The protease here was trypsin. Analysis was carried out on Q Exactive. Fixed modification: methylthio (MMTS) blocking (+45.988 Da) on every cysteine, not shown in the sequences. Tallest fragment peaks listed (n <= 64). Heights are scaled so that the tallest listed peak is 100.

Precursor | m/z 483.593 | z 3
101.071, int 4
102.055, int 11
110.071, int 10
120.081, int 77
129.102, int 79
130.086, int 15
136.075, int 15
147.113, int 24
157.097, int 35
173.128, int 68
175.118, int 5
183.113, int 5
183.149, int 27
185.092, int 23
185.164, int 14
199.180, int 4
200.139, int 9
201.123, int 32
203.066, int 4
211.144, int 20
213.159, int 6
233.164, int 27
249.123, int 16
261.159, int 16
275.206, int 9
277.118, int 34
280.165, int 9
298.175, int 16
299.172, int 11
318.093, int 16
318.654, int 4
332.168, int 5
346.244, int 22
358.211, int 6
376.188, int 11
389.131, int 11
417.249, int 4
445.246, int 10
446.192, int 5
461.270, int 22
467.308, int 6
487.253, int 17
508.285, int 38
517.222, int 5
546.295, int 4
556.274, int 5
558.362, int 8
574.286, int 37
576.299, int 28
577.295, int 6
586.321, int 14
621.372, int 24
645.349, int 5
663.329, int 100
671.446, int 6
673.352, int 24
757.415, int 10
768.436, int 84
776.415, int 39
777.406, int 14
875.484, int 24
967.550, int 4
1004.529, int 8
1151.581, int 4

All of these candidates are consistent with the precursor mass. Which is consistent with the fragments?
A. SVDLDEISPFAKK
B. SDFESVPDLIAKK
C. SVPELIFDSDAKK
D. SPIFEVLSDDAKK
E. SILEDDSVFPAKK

The answer is SPIFEVLSDDAKK, option D.

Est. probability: 99%
What each peak is:
- 147.113: y1
- 275.206: y2
- 346.244: y3
- 461.270: y4
- 576.299: y5
- 663.329: y6
- 332.168: y6(2+)
- 776.415: y7
- 875.484: y8
- 1004.529: y9
- 1151.581: y10
- 185.092: b2
- 298.175: b3
- 445.246: b4
- 574.286: b5
- 673.352: b6
- 129.102: y1-H2O
- 130.086: y1-NH3
- 280.165: b3-H2O
- 556.274: b5-H2O
- 768.436: b7-H2O
- 157.097: a2
- 417.249: a4
- 546.295: a5
- 173.128: internal LS-CO
- 183.113: internal LS-H2O
- 183.149: internal PI-CO
- 185.164: internal VL-CO
- 200.139: internal AK
- 201.123: internal LS
- 203.066: internal SD
- 211.144: internal PI
- 213.159: internal VL
- 233.164: internal IF-CO
- 249.123: internal FE-CO
- 261.159: internal IF
- 277.118: internal FE
- 318.093: internal SDD
- 358.211: internal PIF
- 376.188: internal FEV
- 389.131: internal SDDA
- 487.253: internal PIFE
- 586.321: internal PIFEV
- 102.055: E immonium
- 120.081: F immonium